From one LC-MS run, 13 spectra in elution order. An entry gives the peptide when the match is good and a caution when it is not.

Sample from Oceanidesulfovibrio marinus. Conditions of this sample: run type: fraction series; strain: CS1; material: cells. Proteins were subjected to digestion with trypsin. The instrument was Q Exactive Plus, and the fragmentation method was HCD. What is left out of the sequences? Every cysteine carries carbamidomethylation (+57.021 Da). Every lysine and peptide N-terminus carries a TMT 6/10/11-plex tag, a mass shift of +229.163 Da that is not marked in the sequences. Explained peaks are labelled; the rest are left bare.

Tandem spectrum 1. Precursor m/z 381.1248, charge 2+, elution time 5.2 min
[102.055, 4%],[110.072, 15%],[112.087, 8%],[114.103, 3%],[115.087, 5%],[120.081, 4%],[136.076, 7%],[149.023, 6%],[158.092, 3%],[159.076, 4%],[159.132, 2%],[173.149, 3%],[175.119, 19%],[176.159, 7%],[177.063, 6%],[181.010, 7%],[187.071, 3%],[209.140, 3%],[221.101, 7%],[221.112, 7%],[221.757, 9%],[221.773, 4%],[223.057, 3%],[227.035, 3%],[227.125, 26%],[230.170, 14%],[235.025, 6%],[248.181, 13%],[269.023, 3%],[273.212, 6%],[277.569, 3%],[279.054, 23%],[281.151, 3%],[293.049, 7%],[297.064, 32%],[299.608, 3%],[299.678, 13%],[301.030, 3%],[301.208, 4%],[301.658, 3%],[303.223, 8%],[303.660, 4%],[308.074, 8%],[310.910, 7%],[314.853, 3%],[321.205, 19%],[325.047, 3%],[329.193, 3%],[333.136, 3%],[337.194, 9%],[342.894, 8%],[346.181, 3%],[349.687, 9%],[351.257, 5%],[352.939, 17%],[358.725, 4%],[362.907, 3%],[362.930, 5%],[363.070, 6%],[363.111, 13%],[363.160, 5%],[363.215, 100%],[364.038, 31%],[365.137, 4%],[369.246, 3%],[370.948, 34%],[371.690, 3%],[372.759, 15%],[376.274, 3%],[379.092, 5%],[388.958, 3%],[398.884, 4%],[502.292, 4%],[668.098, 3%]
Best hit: no peptide assigned

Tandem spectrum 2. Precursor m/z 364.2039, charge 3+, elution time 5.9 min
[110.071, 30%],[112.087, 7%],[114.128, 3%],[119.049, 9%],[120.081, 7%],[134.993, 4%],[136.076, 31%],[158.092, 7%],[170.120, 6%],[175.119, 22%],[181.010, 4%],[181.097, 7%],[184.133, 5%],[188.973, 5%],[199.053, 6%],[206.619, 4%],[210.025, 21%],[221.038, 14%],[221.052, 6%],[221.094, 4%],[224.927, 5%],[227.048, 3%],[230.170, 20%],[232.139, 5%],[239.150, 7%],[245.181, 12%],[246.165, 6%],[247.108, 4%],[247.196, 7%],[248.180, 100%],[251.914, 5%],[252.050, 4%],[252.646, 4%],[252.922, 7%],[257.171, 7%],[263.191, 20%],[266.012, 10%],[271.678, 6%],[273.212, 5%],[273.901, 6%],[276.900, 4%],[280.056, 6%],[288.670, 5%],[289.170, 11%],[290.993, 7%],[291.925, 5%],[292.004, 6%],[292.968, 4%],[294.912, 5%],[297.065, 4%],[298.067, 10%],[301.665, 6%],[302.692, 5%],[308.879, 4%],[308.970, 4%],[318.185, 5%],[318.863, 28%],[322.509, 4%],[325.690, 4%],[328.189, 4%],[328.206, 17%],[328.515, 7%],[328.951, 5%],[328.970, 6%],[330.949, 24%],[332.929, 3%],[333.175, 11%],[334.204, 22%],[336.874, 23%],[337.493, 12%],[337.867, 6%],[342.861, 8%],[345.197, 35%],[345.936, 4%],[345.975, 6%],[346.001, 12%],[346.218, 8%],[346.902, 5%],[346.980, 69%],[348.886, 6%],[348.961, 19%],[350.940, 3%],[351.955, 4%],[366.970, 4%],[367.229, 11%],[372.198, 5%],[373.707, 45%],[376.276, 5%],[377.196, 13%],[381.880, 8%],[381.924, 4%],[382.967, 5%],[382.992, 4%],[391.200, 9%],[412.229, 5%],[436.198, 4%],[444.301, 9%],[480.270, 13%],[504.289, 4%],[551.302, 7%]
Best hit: no peptide assigned

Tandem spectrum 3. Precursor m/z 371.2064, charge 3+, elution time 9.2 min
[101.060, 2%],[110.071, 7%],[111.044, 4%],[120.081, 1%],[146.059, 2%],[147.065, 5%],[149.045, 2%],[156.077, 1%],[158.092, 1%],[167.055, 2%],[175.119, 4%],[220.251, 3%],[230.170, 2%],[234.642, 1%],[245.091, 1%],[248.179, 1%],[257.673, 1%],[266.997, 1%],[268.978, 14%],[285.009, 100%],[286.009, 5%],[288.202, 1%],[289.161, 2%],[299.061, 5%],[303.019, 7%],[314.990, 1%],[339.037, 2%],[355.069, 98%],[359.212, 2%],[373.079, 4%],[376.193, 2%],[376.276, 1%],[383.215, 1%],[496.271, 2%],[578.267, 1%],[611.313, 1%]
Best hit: no confident match

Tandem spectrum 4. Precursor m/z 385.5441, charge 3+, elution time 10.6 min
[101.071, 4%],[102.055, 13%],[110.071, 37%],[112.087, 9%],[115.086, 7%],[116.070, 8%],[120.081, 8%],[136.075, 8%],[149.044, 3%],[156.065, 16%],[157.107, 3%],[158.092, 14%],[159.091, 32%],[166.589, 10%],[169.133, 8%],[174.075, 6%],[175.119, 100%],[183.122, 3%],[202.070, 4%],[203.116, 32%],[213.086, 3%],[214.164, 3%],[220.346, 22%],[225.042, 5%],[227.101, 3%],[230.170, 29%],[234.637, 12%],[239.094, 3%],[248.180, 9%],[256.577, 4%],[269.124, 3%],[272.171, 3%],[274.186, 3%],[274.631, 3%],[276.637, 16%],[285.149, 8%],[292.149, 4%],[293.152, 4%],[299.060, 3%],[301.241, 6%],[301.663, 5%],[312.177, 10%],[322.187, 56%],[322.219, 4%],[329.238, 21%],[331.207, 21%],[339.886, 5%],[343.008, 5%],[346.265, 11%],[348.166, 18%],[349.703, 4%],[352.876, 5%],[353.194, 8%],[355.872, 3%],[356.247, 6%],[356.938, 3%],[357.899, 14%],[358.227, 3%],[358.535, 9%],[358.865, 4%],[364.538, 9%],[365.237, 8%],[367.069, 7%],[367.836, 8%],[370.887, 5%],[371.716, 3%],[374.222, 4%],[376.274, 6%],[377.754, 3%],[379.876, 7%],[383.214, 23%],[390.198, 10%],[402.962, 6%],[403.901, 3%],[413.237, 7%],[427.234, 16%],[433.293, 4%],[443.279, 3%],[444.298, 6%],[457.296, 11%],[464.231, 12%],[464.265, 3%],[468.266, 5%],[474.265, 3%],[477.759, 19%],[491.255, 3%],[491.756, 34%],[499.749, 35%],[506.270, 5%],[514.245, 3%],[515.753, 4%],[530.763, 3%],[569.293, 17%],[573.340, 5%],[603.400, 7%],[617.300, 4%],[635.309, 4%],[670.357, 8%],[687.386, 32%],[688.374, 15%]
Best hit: unassigned

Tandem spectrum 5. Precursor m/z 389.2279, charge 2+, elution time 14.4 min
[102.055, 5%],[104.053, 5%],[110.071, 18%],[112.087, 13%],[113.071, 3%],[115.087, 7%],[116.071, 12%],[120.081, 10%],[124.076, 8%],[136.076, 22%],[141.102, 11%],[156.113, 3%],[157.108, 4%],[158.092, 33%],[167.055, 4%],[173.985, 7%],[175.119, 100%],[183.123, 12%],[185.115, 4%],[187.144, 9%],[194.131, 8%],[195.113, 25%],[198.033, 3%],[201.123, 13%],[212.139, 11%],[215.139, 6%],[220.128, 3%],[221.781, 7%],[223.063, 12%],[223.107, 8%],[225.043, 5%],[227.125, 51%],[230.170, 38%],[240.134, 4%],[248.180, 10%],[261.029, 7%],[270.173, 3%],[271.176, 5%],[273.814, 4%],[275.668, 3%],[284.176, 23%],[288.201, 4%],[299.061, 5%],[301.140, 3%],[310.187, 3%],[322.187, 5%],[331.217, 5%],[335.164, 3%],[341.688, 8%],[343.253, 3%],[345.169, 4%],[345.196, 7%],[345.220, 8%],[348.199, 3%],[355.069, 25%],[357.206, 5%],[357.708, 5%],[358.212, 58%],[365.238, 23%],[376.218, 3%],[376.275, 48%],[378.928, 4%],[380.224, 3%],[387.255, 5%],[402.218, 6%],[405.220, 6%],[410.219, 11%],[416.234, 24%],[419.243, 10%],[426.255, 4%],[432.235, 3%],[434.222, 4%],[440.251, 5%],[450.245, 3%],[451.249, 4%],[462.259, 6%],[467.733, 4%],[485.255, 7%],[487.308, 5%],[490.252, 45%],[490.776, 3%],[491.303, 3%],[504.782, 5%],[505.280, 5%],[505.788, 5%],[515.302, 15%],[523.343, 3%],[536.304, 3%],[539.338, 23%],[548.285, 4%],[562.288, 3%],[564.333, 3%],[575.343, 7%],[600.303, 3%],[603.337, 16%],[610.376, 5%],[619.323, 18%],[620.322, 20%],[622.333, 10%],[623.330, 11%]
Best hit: no peptide assigned

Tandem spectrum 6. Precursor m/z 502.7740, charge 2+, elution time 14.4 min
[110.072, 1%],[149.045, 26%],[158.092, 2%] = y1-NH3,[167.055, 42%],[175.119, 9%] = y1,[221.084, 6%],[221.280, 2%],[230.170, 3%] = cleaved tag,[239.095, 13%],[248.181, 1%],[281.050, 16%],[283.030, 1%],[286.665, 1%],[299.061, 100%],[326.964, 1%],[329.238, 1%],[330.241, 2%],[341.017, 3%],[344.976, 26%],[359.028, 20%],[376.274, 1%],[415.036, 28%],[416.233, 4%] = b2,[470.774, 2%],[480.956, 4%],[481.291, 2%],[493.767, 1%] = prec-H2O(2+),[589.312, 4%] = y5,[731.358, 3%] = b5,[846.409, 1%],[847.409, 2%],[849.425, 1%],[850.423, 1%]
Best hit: ADSPMVR (40%); or anything else (60%)

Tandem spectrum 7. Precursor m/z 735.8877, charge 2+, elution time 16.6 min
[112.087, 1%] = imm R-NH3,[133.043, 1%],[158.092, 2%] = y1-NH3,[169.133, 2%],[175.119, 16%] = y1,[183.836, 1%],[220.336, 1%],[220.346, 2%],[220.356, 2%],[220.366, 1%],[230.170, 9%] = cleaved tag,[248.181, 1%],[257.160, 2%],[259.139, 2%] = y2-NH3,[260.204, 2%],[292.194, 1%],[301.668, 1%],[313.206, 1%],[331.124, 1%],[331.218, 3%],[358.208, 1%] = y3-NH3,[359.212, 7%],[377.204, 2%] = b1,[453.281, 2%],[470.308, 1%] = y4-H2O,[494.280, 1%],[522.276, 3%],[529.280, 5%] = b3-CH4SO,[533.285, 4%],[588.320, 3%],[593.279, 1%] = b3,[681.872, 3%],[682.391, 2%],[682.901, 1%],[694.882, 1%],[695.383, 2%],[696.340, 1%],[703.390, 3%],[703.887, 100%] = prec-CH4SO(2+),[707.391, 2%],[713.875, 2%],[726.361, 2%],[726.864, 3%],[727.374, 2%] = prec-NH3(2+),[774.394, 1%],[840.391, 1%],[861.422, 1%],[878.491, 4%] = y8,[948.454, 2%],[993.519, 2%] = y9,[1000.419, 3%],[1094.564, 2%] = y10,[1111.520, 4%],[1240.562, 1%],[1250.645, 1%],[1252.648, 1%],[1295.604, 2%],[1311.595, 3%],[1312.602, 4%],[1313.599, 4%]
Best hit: M(+15.99)TDTTSTIVTR (70%); or anything else (30%)
Probable second peptide in the scan: EYSSGSCPVVR [z=2] - 522.276 b2, 696.340 b4, 774.394 y7, 840.391 b6, 861.422 y8, 948.454 y9, 1000.419 b7, 1111.520 y10, 1295.604 b10

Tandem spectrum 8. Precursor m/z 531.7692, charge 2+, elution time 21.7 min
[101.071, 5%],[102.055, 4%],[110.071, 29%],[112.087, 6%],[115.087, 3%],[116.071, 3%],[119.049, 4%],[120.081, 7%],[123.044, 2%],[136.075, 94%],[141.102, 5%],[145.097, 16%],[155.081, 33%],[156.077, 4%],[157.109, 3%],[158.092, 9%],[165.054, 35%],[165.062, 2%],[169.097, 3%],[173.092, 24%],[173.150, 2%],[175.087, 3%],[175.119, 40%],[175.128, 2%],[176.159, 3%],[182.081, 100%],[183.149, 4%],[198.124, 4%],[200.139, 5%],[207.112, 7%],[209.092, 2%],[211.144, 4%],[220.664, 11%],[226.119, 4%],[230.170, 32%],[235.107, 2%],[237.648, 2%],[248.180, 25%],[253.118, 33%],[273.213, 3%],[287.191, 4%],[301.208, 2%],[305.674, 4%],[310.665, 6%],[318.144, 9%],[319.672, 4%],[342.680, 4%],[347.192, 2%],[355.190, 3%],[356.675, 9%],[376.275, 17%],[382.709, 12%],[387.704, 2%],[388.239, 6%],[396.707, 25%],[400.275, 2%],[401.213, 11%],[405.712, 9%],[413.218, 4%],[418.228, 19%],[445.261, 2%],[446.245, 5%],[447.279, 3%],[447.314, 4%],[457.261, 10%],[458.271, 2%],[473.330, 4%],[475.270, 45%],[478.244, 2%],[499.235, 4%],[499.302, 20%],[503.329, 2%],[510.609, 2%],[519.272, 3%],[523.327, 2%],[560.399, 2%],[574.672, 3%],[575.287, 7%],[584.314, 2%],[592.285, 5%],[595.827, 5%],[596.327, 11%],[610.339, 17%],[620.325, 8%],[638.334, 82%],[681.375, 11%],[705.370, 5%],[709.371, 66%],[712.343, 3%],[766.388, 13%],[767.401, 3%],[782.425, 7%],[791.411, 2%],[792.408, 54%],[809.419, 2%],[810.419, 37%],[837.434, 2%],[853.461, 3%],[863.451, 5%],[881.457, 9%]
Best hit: none found

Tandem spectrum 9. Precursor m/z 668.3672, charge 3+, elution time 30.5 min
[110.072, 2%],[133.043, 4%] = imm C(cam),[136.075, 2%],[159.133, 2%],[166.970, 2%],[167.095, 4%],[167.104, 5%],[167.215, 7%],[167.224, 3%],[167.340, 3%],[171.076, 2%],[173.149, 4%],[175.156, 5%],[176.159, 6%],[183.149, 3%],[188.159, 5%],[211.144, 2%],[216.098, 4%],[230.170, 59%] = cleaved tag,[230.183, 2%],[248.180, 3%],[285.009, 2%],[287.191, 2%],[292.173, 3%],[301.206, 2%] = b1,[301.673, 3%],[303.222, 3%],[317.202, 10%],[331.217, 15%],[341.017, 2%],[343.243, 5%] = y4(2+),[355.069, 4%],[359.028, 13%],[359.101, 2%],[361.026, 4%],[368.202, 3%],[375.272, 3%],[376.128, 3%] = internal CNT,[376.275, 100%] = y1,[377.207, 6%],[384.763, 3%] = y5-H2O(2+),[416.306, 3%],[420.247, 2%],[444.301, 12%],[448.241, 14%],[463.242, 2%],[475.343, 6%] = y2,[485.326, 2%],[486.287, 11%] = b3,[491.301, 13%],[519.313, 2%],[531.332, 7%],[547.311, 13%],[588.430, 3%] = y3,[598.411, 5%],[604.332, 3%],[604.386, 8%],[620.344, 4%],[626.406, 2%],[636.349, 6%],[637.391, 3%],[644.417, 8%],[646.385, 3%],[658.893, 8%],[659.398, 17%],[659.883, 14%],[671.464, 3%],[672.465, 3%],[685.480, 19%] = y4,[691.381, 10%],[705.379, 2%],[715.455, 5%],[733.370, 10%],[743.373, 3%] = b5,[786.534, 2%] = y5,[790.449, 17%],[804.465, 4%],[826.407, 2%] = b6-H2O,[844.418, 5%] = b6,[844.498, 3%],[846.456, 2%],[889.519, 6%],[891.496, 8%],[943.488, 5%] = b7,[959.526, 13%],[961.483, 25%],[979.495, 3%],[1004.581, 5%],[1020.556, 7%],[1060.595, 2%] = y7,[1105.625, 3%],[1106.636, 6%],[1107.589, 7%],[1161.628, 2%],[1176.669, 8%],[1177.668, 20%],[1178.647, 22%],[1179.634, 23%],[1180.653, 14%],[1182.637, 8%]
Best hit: AGQPCTVCNTPLVK (99%)
PTMs: only the fixed ones
Mass error: +2.6 ppm
Residues whose order the peaks leave open: G2-Q3, P4-C5, C8-N9
Probable second peptide in the scan: SMVGELDK [z=2] - 448.241 b2, 491.301 y2, 547.311 b3, 604.332 b4, 604.386 y3, 733.370 b5, 790.449 y5, 846.456 b6, 889.519 y6, 961.483 b7, 1020.556 y7

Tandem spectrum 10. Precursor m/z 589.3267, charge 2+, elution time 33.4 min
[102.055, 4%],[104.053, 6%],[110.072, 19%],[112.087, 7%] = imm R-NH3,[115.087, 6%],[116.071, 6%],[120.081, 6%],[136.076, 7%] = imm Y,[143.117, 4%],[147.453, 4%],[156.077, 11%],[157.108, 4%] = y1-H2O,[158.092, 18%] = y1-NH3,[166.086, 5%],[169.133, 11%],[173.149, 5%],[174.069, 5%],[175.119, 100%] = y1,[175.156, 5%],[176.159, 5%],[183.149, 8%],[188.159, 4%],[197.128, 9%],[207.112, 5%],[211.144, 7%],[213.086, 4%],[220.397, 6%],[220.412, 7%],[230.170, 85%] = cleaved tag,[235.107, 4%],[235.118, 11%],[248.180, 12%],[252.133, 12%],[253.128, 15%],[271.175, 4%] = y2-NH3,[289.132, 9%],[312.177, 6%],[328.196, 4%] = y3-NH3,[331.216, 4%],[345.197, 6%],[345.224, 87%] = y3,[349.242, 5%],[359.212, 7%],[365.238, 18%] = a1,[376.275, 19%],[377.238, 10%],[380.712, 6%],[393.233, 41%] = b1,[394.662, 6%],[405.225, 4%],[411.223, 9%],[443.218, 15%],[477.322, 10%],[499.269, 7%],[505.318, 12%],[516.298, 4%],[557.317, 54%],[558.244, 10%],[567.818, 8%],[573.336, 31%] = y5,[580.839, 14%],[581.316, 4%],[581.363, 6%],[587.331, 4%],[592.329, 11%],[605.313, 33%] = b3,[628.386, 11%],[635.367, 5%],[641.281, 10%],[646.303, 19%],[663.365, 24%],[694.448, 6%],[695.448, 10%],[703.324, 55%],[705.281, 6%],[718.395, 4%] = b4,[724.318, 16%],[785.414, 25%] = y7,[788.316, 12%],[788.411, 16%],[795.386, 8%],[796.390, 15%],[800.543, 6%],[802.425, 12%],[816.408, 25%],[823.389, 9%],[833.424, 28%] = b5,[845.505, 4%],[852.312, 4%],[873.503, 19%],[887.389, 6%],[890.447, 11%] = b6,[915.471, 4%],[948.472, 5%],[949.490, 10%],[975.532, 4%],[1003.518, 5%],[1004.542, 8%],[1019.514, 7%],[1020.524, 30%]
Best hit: YPDLDGLR (80%); or anything else (20%)
Probable second peptide in the scan: DWDGIVMM(+15.99)DM(+15.99)HR [z=3] - 312.177 y2, 646.303 b3, 703.324 b4, 816.408 b5, 852.312 y6, 915.471 b6

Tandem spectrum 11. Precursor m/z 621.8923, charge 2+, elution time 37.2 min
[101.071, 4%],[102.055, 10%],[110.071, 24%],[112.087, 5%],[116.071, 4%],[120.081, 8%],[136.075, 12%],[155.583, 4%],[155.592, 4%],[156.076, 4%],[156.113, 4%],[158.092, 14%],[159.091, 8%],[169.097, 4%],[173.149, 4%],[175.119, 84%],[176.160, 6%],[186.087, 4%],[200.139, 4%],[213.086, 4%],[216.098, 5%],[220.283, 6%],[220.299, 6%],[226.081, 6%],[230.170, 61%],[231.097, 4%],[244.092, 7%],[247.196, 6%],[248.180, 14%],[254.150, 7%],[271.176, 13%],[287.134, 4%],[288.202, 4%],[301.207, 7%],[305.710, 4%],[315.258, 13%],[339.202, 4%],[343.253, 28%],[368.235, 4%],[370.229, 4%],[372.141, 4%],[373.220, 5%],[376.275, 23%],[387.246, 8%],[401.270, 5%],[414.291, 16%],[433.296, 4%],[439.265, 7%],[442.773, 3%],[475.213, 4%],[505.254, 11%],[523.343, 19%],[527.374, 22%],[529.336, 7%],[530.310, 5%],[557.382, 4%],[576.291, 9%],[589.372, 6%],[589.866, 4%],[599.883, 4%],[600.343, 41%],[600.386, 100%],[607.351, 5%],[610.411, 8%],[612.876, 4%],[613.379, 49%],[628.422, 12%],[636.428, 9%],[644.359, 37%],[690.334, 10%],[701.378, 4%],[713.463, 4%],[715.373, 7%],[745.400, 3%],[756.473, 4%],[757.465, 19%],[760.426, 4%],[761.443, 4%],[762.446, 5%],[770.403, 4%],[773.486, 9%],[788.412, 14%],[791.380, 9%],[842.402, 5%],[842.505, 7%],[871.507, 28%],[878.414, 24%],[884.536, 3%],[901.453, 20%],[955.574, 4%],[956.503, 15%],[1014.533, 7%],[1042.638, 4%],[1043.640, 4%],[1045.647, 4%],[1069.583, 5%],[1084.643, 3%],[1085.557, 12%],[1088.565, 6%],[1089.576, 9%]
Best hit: no confident match
Several fragments fit a peptide of similar m/z: LWDGSPAIR [z=2] - 175.119 y1, 288.202 y2, 529.336 b2, 600.343 y6, 644.359 b3, 701.378 b4, 715.373 y7, 788.412 b5, 901.453 y8, 956.503 b7, 1069.583 b8

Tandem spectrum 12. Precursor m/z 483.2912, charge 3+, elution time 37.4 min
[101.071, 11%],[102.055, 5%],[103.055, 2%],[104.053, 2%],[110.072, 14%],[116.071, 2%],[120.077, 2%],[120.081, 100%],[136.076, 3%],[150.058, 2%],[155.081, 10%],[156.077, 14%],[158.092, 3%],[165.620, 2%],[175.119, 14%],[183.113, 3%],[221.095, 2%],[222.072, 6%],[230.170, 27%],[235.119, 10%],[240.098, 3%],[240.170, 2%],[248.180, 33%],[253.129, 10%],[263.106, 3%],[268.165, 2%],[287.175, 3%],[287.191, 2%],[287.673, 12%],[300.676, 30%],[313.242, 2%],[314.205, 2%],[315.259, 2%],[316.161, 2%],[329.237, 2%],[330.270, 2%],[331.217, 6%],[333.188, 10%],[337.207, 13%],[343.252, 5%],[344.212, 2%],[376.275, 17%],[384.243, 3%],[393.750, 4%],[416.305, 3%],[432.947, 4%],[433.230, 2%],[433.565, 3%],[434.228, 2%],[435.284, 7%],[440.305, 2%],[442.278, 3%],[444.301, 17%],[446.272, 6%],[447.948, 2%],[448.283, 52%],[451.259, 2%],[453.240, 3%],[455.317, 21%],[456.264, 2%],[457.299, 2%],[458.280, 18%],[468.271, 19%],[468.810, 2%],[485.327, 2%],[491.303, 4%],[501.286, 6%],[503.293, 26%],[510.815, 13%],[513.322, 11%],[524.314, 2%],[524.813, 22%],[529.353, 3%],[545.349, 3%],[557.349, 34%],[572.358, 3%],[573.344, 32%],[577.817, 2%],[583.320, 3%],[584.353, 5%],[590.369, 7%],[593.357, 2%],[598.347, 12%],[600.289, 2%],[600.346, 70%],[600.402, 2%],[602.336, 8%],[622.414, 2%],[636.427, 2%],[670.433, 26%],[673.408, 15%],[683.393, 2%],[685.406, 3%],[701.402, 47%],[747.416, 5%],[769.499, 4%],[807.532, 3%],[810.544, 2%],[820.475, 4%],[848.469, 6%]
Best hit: no peptide assigned

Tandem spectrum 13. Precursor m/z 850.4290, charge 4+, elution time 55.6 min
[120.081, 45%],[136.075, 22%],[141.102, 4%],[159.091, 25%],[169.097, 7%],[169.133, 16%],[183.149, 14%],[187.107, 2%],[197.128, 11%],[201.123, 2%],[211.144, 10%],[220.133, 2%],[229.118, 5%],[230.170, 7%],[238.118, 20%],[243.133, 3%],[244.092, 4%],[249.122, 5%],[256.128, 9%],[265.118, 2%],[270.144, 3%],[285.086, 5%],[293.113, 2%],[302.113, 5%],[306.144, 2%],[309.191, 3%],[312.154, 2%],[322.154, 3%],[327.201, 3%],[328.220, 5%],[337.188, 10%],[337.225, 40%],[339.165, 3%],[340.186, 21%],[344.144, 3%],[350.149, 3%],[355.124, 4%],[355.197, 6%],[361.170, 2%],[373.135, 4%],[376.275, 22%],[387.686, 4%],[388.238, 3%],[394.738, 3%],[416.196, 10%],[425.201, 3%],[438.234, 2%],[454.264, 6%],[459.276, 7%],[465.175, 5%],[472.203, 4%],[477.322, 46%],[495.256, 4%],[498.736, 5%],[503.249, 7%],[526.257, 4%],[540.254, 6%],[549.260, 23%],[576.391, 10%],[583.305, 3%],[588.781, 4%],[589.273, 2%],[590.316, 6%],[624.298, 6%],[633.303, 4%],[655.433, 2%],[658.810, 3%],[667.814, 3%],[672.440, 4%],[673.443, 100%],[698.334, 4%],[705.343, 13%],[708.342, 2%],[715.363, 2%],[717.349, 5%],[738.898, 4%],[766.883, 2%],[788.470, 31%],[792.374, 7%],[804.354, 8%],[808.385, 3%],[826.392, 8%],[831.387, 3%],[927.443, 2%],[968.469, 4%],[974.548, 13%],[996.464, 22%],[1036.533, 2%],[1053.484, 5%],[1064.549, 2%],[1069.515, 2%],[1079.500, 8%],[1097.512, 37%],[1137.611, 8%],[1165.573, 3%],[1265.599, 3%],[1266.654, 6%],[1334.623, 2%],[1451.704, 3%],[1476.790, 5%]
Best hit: no confident match